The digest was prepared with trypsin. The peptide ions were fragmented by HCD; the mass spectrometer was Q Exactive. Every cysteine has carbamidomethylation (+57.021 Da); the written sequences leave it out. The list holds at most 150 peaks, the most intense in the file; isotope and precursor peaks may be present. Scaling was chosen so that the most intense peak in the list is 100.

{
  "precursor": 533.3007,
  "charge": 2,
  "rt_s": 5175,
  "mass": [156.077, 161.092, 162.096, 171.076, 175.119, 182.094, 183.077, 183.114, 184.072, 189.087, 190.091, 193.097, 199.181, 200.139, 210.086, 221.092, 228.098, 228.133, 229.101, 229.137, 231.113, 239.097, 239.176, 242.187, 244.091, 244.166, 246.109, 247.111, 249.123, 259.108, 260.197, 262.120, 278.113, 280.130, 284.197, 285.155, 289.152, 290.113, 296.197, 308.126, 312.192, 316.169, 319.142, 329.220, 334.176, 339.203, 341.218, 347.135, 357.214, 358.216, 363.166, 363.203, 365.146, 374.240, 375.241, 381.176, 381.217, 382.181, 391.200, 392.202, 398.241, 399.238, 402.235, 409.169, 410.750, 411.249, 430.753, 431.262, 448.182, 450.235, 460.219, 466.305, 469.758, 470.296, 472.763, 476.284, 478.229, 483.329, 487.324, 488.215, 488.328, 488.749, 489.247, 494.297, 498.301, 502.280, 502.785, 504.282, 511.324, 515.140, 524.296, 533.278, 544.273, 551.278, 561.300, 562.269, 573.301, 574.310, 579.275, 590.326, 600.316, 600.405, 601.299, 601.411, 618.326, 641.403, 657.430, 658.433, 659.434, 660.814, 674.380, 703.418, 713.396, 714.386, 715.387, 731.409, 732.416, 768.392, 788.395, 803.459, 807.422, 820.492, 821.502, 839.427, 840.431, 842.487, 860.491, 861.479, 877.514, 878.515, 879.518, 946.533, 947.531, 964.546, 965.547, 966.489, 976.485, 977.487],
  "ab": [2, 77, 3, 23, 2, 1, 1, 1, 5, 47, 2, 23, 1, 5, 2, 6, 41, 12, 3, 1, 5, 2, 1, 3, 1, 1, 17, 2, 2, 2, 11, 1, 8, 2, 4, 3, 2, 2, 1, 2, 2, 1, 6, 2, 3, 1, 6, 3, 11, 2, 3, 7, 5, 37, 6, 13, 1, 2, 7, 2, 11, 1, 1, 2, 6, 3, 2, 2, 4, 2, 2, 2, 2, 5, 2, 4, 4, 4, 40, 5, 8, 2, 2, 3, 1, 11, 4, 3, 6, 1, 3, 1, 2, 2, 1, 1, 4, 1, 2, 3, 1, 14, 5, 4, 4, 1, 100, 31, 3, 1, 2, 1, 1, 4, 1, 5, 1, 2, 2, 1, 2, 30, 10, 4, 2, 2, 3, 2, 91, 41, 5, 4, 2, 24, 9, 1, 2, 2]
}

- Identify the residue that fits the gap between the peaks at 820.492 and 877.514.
  Peak-to-peak difference 57.022; matches glycine (G), residue mass 57.021.

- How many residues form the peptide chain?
  Residues: 10.

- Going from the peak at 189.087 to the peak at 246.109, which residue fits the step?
  The spacing of 57.022 matches glycine (G), whose residue mass is 57.021.

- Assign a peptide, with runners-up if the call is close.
  TSGYGIINLK (firm)

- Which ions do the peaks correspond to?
  657.430 -> y6; 877.514 -> y8; 161.092 -> a2; 189.087 -> b2; 228.098 -> b3-H2O; 878.515 -> y8 isotope; 487.324 -> y4; 374.240 -> y3; 658.433 -> y6 isotope; 820.492 -> y7; 964.546 -> y9; 171.076 -> b2-H2O; 193.097 -> int GY-CO; 246.109 -> b3; 600.405 -> y5; 381.176 -> a4; 228.133 -> int IN; 398.241 -> int GIIN; 357.214 -> y3-NH3; 260.197 -> y2; 821.502 -> y7 isotope; 965.547 -> y9 isotope; 488.328 -> y4 isotope; 278.113 -> int GYG; 391.200 -> int GYGI; 410.750 -> y7^2; 341.218 -> int IIN; 375.241 -> y3 isotope; 221.092 -> int GY; 470.296 -> y4-NH3; 365.146 -> int SGYG; 200.139 -> int IN-CO; 879.518 -> y8 2nd isotope; 284.197 -> int GII; 946.533 -> y9-H2O; 601.411 -> y5 isotope; 448.182 -> b5-H2O; 411.249 -> y7^2 isotope; 162.096 -> a2 isotope; 334.176 -> int YGI; 229.101 -> b3-H2O isotope; 242.187 -> y2-H2O; 860.491 -> y8-NH3; 524.296 -> precursor-H2O^2; 659.434 -> y6 2nd isotope; 947.531 -> y9-H2O isotope; 190.091 -> b2 isotope; 329.220 -> y6^2; 382.181 -> a4 isotope; 358.216 -> y3-NH3 isotope; 308.126 -> int SGY; 579.275 -> b6; 247.111 -> b3 isotope; 788.395 -> b8-H2O; 290.113 -> int SGY-H2O; 409.169 -> b4; 392.202 -> int GYGI isotope; 229.137 -> int IN isotope; 402.235 -> y7-NH3^2; 803.459 -> y7-NH3